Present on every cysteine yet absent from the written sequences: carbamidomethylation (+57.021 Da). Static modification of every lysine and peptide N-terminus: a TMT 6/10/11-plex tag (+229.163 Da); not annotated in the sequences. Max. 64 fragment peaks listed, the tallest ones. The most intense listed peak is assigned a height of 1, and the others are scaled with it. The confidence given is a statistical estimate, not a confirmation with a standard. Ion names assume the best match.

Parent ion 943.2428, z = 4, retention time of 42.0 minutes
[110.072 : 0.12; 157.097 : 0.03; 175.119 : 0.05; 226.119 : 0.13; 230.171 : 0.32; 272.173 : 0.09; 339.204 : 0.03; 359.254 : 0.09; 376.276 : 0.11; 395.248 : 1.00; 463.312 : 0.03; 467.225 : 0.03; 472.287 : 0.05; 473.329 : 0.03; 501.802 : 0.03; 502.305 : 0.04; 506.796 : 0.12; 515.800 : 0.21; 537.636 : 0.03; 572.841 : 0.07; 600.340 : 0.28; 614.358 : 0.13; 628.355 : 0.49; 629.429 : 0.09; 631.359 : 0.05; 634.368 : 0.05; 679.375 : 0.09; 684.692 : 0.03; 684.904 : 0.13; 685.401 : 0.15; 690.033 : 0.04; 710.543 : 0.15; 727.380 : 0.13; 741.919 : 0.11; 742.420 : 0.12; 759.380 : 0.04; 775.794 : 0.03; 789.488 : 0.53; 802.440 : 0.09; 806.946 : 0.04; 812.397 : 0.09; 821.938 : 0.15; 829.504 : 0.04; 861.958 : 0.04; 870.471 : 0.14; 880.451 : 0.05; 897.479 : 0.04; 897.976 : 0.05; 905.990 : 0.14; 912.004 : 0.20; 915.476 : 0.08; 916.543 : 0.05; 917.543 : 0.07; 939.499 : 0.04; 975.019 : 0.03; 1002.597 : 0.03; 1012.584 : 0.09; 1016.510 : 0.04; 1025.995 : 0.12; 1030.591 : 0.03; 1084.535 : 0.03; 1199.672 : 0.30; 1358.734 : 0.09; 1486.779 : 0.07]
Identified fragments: [(175.119, "y1"), (272.173, "y2"), (629.429, "y3"), (829.504, "y5"), (916.543, "y6"), (1199.672, "y8"), (600.340, "y8++"), (679.375, "y10++"), (1486.779, "y11"), (821.938, "y13++"), (789.488, "b3"), (395.248, "b3++"), (472.287, "b5++"), (1030.591, "b6"), (515.800, "b6++"), (628.355, "b8++"), (684.904, "b9++"), (741.919, "b10++"), (870.471, "b12++"), (905.990, "b13++"), (1012.584, "b6-H2O"), (506.796, "b6-H2O++"), (861.958, "b12-NH3++"), (897.479, "b13-NH3++"), (1084.535, "b17-NH3++"), (1002.597, "a6"), (157.097, "internal GV"), (226.119, "internal PQ"), (339.204, "internal PQL"), (467.225, "internal PGSPQ"), (230.171, "cleaved tag"), (685.401, "b9++ M+1"), (742.420, "b10++ M+1"), (897.976, "b13-NH3++ M+1")]
Peptide call: SKDPGSPQLNQEAMADGVEGTPWSAEKPR, probability 0.99
Mods: only the fixed ones; Chemical formula: C154[13C]12H264N41[15N]3O53S; Precursor error: +1.9 ppm; Matched intensity: 71%; Bonds covered: 17 of 28; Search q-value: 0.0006; From protein: CapZ-interacting protein (Rcsd1, Q3UZA1); Residues: 211-239; Organism: Mus musculus; Precursor neutral mass: 3768.942 Da

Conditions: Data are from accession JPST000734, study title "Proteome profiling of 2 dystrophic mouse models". Sample source (organism): Mus musculus. The sample: strain: C57BL/6 background; material: tibialis anterior muscle; health: mixed: healthy and Duchenne muscular dystrophy models; time: 80 weeks of age; multiplexed genotypes: wild type, mdx, mdx52 (3 mice each); fraction: IEF fraction 49. Protease used: trypsin. Spectra from Q Exactive, fragmentation method HCD.